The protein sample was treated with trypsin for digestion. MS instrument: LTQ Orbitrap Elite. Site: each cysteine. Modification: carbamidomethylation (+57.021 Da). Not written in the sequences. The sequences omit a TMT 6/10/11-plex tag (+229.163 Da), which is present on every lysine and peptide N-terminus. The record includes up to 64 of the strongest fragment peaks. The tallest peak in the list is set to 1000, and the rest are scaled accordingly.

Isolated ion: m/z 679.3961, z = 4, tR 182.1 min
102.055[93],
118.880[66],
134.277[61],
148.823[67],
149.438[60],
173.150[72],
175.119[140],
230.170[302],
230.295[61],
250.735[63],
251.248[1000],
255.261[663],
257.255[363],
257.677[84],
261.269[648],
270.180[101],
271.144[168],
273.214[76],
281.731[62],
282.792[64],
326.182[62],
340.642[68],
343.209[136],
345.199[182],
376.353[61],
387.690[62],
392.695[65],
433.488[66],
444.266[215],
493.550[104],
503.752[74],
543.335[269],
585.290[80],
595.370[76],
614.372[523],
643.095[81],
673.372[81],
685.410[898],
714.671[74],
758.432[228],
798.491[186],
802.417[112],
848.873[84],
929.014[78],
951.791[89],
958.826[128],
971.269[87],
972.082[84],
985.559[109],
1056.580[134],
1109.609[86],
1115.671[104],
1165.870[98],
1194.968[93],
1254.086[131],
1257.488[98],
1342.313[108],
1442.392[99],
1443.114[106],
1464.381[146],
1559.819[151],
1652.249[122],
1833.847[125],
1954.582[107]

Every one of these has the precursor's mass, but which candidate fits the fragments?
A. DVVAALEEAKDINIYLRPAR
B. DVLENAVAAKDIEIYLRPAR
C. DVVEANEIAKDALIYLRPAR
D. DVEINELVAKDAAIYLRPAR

The answer is DVVAALEEAKDINIYLRPAR, option A.

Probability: 0.99
Assigned peaks: [(685.410, "b5"), (614.372, "b4"), (230.170, "intact tag"), (543.335, "b3"), (758.432, "y6-NH3"), (444.266, "b2"), (798.491, "b6"), (345.199, "b1"), (175.119, "y1"), (343.209, "y3"), (1056.580, "b8"), (985.559, "y8-NH3"), (1115.671, "y9"), (270.180, "int VVA"), (102.055, "imm E"), (1109.609, "b9-H2O"), (673.372, "int EAKD"), (595.370, "y5-NH3"), (326.182, "y3-NH3")]